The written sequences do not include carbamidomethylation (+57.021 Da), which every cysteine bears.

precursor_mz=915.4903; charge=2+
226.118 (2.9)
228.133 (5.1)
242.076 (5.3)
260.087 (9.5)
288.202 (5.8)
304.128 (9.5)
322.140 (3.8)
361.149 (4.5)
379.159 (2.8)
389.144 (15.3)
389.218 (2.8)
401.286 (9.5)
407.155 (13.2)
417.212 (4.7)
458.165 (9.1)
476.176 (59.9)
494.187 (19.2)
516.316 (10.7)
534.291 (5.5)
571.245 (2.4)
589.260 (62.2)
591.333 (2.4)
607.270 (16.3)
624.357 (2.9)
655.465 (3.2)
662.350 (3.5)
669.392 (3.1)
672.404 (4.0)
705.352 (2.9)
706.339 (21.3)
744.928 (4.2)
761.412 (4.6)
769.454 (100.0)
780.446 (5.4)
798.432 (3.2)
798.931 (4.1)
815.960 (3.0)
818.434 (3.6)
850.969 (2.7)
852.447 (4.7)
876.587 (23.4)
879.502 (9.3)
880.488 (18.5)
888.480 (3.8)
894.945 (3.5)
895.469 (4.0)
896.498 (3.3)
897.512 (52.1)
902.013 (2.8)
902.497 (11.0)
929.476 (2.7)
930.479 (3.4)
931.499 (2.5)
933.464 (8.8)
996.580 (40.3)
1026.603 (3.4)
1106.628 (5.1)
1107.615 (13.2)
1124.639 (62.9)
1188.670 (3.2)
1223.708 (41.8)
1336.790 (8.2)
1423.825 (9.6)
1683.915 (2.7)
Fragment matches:
y2 288.202
y3 401.286
y4 516.316
y6 672.404
y7 769.454
y8 897.512
y9 996.580
y10 1124.639
y11 1223.708
y12 1336.790
y13 1423.825
b2 260.087
b3 407.155
b4 494.187
b5 607.270
b6 706.339
b8 933.464
y8-18 879.502
y8-17 880.488
y10-18 1106.628
y10-17 1107.615
b2-18 242.076
b3-18 389.144
b4-18 476.176
b5-18 589.260
a3 379.159
int(QP) 226.118
int(VQ) 228.133
int(SFS-18) 304.128
int(SFS) 322.140
Call: (carb)-ESFSLVQVQPGVDIIR, probability 99%
Precursor mass error: -1.2 ppm
Intensity explained: 81%
Protein's organism: Homo sapiens
Neutral mass: 1828.966 Da
Residues the ladder does not order: E1-S2, G11-V12, I15-R16

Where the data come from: The sample was taken from Homo sapiens. Experimental condition: strain: BT-474; material: cultured breast cancer cells; extract: full proteome, hydrophilic strong anion exchange fractionation; fraction: 8. Digestion: trypsin. Fragmented using HCD.